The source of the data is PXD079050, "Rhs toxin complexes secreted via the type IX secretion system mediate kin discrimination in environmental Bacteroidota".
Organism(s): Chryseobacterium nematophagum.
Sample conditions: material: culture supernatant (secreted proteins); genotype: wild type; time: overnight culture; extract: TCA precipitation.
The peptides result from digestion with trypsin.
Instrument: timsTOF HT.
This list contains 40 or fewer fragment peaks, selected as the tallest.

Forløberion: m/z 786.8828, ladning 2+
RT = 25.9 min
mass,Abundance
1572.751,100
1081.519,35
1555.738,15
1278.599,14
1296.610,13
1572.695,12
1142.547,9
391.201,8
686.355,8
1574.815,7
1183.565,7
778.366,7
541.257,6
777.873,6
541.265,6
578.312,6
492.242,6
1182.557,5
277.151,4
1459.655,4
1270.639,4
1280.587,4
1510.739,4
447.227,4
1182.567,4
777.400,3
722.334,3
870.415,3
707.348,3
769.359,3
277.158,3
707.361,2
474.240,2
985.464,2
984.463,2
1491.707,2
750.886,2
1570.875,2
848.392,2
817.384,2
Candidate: IYNTPNYQ[Deamidated]GTTATK - 99%
Molecular formula: C69H105N17O25
Mass error: +2.7 ppm
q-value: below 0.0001
Precursor neutral mass: 1571.751 Da
Peak assignments: 277.158 b2, 391.201 b3, 474.240 b4-H2O, 492.242 b4, 541.265 y10^2, 578.312 y6, 707.361 y7, 777.873 parent-H2O^2, 778.366 parent-NH3^2, 848.392 b7-H2O, 870.415 y8, 984.463 y9, 985.464 y9 M+1, 1081.519 y10, 1182.567 y11, 1278.599 y12-H2O, 1296.610 y12, 1459.655 y13, 1572.751 parent